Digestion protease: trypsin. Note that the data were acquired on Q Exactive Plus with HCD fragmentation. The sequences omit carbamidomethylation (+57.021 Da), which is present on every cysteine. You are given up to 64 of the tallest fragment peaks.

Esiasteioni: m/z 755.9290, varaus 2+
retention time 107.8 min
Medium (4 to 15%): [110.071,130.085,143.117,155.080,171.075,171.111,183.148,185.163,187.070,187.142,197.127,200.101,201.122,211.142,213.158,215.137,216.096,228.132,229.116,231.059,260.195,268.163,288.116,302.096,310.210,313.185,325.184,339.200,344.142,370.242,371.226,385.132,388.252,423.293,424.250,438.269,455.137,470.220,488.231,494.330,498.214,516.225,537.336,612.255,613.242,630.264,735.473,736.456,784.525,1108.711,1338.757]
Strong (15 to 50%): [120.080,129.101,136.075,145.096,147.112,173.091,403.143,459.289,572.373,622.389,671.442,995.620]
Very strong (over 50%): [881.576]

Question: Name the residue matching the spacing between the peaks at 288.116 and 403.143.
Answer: Subtraction gives 115.027, which matches the residue mass of aspartate (D) (115.027).

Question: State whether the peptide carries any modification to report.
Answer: No, none.

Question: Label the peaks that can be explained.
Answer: 147.112: y1 | 260.195: y2 | 388.252: y3 | 459.289: y4 | 572.373: y5 | 671.442: y6 | 784.525: y7 | 881.576: y8 | 995.620: y9 | 1108.711: y10 | 1338.757: y12 | 173.091: b2 | 288.116: b3 | 403.143: b4 | 516.225: b5 | 630.264: b6 | 129.101: y1-18 | 130.085: y1-17 | 370.242: y3-18 | 371.226: y3-17 | 155.080: b2-18 | 385.132: b4-18 | 498.214: b5-18 | 612.255: b6-18 | 613.242: b6-17 | 145.096: a2 | 488.231: a5 | 183.148: int(PL-28) | 185.163: int(LV-28) | 187.070: int(AD) | 200.101: int(AQ) | 201.122: int(DL-28) | 211.142: int(PL) | 213.158: int(LV) | 228.132: int(LN) | 229.116: int(DL) | 231.059: int(DD) | 302.096: int(ADD) | 310.210: int(PLV) | 313.185: int(LAQ) | 325.184: int(LNP) | 344.142: int(DDL) | 423.293: int(PLVL) | 424.250: int(NPLV) | 438.269: int(LNPL) | 494.330: int(PLVLA) | 622.389: int(PLVLAQ)

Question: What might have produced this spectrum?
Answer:
* TADDLNPLVLAQIK - confident

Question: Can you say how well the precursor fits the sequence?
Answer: Compared with the calculated m/z (755.9274), the error amounts to +2.1 ppm.

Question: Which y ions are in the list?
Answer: y1, y2, y3, y4, y5, y6, y7, y8, y9, y10 and y12.